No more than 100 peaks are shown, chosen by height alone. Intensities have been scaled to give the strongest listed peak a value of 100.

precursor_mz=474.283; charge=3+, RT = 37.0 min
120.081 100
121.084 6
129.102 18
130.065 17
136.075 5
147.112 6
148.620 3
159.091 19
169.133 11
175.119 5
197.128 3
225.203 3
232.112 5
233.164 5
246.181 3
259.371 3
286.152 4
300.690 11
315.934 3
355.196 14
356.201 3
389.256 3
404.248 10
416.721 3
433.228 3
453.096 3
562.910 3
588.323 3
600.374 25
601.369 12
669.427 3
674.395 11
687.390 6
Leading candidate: KLFVWFPVSAVK
Estimated confidence: 0.99
Competing matches: nothing close
Share of listed intensity explained: 76% | Backbone bonds with an ion: 6 of 11 | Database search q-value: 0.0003 | Neutral mass: 1419.827 Da
Fragment assignments: 147.11 is y1+ | 246.18 is y2+ | 404.25 is y4+ | 600.37 is y6+ | 300.69 is y6++ | 389.26 is b3+ | 674.40 is b5+ | 588.32 is b10++ | 129.10 is y1-H2O+ | 169.13 is int PV-CO | 197.13 is int PV | 286.15 is int VW | 355.20 is int PVSA | 120.08 is imm(F) | 159.09 is imm(W) | 121.08 is imm(F) iso1 | 356.20 is int PVSA iso1

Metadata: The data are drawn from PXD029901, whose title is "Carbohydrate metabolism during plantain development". The material is from Musa AAB Group. Recorded for this sample: material: fruit pulp; extract: phenol extraction, ammonium acetate precipitation, tryptic digest. Proteins were proteolysed with trypsin. Spectra from Q Exactive.